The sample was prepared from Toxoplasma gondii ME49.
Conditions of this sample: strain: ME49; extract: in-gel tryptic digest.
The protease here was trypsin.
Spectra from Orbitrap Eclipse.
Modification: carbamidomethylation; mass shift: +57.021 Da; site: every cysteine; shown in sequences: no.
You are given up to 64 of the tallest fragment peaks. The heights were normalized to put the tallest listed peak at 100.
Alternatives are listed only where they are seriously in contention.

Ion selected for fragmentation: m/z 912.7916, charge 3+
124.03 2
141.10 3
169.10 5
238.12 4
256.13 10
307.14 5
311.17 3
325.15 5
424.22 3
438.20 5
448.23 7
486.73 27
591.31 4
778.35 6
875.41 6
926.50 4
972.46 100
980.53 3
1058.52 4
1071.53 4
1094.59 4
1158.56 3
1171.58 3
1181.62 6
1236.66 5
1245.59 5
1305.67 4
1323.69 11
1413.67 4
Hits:
#1 AAPASPQKVEGSISPASSVPPSAGDSWR	high
PTMs: none | Elemental formula: C118H186N34O41 | Precursor error: +0.5 ppm | Share of listed intensity explained: 82% | Bonds covered: 10 of 27 | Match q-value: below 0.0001 | Protein: Eukaryotic initiation factor-3 subunit 10, putative (TGME49_201680, S8GP08) | Location: 914-941 | Taxon: Toxoplasma gondii
Annotated peaks: 141.10 (internal AP-28); 169.10 (internal AP); 238.12 (internal PAS-18); 256.13 (internal PAS); 311.17 (b4); 438.20 (y8^2); 448.23 (y3); 486.73 (y9^2); 778.35 (y7); 875.41 (y8); 972.46 (y9); 1071.53 (y10); 1158.56 (y11); 1236.66 (b13); 1245.59 (y12); 1323.69 (b14); 1413.67 (y14)